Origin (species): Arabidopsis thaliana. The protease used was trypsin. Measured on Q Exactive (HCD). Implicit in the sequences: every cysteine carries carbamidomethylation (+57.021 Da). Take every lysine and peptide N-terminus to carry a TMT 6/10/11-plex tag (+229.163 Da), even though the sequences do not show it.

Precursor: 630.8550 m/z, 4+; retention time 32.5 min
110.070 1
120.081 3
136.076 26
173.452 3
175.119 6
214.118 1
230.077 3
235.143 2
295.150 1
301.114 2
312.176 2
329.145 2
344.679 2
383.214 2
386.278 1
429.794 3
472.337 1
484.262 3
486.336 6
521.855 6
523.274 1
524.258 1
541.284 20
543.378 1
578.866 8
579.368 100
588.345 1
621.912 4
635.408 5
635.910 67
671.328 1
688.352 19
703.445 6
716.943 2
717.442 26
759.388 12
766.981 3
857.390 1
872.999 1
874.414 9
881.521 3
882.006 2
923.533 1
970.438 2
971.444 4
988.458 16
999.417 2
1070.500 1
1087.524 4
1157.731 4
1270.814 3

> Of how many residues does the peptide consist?
Residues: 19.

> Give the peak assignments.
175.119: y1 | 312.176: y2 | 383.214: y3 | 484.262: y4 | 541.284: y5 | 688.352: y6 | 344.679: y6^2 | 759.388: y7 | 874.414: y8 | 988.458: y9 | 1087.524: y10 | 386.278: b3^2 | 429.794: b4^2 | 486.336: b5^2 | 521.855: b6^2 | 1157.731: b7 | 579.368: b7^2 | 1270.814: b8 | 635.910: b8^2 | 717.442: b9^2 | 766.981: b10^2 | 295.150: y2-17 | 523.274: y5-18 | 524.258: y5-17 | 671.328: y6-17 | 857.390: y8-17 | 1070.500: y10-17 | 872.999: b12-17^2 | 214.118: internal VN | 230.077: internal ND | 301.114: internal NDA | 329.145: internal VND | 110.070: imm. H | 120.081: imm. F | 136.076: imm. Y

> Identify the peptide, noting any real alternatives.
KLASLADLYVNDAFGTAHR - 0.99

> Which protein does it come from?
Phosphoglycerate kinase 1, chloroplastic (PGK1, Q9LD57), residues 212 to 230 (shared; other genes: 2).

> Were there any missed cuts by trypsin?
1, located after K1.

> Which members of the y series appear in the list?
y1, y2, y3, y4, y5, y6, y7, y8, y9 and y10.

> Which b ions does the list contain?
b3, b4, b5, b6, b7, b8, b9 and b10.